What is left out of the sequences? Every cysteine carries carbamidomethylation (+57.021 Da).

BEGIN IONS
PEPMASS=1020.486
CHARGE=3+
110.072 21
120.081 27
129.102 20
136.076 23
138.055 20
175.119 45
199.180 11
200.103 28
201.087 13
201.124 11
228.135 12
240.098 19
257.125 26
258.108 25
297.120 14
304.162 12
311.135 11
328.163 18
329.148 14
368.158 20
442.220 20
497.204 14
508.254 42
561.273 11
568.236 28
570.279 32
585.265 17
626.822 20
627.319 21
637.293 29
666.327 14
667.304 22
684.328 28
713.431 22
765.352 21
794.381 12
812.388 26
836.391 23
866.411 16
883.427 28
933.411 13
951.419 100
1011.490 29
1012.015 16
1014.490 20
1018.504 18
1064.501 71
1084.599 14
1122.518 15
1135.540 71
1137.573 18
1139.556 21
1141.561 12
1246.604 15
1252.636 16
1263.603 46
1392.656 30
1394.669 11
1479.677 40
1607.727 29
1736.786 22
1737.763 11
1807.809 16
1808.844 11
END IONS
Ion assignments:
* 175.119 = y1
* 304.162 = y2
* 508.254 = y4
* 637.293 = y5
* 765.352 = y6
* 836.391 = y7
* 951.419 = y8
* 1064.501 = y9
* 1135.540 = y10
* 1263.603 = y11
* 1392.656 = y12
* 1479.677 = y13
* 1607.727 = y15
* 1736.786 = y16
* 1807.809 = y17
* 257.125 = b2
* 585.265 = b6
* 684.328 = b7
* 812.388 = b8
* 883.427 = b9
* 1011.490 = b10
* 1139.556 = b11
* 1252.636 = b12
* 933.411 = y8-H2O
* 240.098 = b2-NH3
* 297.120 = b3-NH3
* 368.158 = b4-NH3
* 497.204 = b5-NH3
* 568.236 = b6-NH3
* 666.327 = b7-H2O
* 667.304 = b7-NH3
* 794.381 = b8-H2O
* 866.411 = b9-NH3
* 1122.518 = b11-NH3
* 1014.490 = p-H2O^3
* 200.103 = QA internal
* 201.087 = AE internal
* 228.135 = VQ internal
* 258.108 = EQ internal
* 311.135 = EQA-H2O internal
* 328.163 = QAQ internal
* 329.148 = EQA internal
* 120.081 = immonium F
Hits:
1. QQGAEAVQAQQLAEGASEQALS[+27.9949]AQEGFER	fairly high
Molecular formula: C126H199N39O50
Matched intensity: 76%
Bond coverage: 22 of 28
Source protein: Laminin subunit beta-3 (LAMB3, Q13751)
Taxon: Homo sapiens
Measured neutral mass: 3058.436 Da
Order not shown by the fragments: G3-A6, G15-A16, G26-F27

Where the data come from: The material is from Homo sapiens. The sample: material: integrin adhesion complexes from keratinocytes; time: 72 h culture; extract: DTBP-crosslinked integrin adhesion complex isolation, in-gel trypsin digestion. Digestion enzyme: trypsin. Data acquired on Q Exactive HF.